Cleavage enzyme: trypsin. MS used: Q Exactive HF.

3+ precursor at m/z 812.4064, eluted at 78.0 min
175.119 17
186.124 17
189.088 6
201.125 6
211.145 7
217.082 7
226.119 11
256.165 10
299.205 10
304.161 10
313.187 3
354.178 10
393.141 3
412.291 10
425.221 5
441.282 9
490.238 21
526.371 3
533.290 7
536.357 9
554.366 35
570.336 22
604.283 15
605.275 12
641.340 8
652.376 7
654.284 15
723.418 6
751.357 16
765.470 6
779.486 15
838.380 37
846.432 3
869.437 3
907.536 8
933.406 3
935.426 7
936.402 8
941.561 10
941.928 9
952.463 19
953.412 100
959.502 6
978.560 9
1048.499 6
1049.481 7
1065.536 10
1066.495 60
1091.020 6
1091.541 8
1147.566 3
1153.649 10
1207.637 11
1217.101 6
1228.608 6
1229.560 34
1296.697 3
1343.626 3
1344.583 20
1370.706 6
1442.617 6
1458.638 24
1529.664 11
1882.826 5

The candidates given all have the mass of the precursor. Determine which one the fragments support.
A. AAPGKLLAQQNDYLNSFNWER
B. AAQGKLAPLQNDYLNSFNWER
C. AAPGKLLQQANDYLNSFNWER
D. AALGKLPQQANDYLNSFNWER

Selected: D, AALGKLPQQANDYLNSFNWER.

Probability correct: 99%
Marked peaks: 175.119 -> y1; 256.165 -> b3; 299.205 -> internal-LGK; 304.161 -> y2; 313.187 -> b4; 354.178 -> internal-PQQ; 393.141 -> internal-NDY; 412.291 -> internal-LGKL; 441.282 -> b5; 490.238 -> y3; 526.371 -> a6; 536.357 -> b6-H2O; 554.366 -> b6; 604.283 -> y4; 654.284 -> internal-PQQAND; 751.357 -> y5; 779.486 -> b8; 838.380 -> y6; 907.536 -> b9; 978.560 -> b10; 1048.499 -> y8-NH3; 1207.637 -> b12; 1343.626 -> y10; 1370.706 -> b13